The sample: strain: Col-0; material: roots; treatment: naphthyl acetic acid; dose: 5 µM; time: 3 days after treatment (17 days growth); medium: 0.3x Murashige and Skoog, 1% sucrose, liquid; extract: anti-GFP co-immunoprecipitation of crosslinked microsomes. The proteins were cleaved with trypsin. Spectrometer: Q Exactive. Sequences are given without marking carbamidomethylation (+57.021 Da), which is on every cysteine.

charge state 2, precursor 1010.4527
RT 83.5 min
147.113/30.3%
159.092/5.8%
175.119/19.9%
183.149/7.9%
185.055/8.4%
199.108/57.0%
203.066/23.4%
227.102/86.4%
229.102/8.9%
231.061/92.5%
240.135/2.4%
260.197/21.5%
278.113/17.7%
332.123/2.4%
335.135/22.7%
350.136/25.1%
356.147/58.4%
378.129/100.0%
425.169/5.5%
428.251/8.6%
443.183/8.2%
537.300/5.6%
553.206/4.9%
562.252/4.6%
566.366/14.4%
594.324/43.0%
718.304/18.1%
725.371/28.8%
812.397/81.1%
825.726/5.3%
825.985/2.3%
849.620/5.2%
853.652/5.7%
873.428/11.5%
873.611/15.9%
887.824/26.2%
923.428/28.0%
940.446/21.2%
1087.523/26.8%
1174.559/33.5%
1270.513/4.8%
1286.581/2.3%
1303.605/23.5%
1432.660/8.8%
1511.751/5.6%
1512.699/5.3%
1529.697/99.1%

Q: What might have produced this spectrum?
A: DDFLPEESFQSMGNYLK
Estimated probability: 99%

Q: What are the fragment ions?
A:
mz,ion
147.113,y1
199.108,int. PE-CO
203.066,a2
227.102,int. PE
231.061,b2
260.197,y2
278.113,int. NY
335.135,int. GNY
350.136,a3
356.147,int. PEE
378.129,b3
537.300,y4
594.324,y5
718.304,int. PEESFQ
725.371,y6
812.397,y7
923.428,y8-NH3
940.446,y8
1087.523,y9
1174.559,y10
1286.581,y11-NH3
1303.605,y11
1529.697,y13

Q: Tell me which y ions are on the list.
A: y1, y2, y4, y5, y6, y7, y8, y9, y10, y11 and y13.